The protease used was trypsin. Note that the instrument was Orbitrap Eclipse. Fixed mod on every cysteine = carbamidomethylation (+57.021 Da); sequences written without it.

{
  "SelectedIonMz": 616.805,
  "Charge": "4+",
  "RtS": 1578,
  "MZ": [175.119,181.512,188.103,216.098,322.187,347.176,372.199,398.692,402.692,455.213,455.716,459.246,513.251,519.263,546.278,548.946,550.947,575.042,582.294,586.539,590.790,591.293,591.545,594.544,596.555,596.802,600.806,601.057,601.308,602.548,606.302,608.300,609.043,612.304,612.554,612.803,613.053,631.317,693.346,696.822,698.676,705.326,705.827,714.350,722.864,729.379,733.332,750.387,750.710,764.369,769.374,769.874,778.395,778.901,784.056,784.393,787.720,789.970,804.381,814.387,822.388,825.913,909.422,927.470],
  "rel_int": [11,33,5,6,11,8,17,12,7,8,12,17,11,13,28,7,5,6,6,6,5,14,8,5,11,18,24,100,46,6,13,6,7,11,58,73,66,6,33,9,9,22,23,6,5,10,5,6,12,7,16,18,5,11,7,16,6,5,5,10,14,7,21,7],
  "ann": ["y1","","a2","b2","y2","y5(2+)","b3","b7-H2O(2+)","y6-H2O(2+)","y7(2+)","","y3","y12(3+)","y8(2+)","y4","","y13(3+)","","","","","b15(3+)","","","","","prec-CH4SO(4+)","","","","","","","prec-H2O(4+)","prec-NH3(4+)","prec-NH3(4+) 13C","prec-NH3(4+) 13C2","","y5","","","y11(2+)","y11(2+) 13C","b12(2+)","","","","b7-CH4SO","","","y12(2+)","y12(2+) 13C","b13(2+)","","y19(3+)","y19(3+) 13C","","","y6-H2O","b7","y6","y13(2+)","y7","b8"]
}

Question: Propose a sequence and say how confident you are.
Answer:
1) NTRPPTM[+15.9949]IKEQDKSEFSHFR [0.99]

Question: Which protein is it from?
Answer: Uncharacterized protein (CHLRE_04g216203v5, A0A2K3DTN6), residues 16 to 35.

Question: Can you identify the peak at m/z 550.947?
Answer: At m/z 550.947: y13(3+), corresponding to the last 13 residues (IKEQDKSEFSHFR), charge 3+.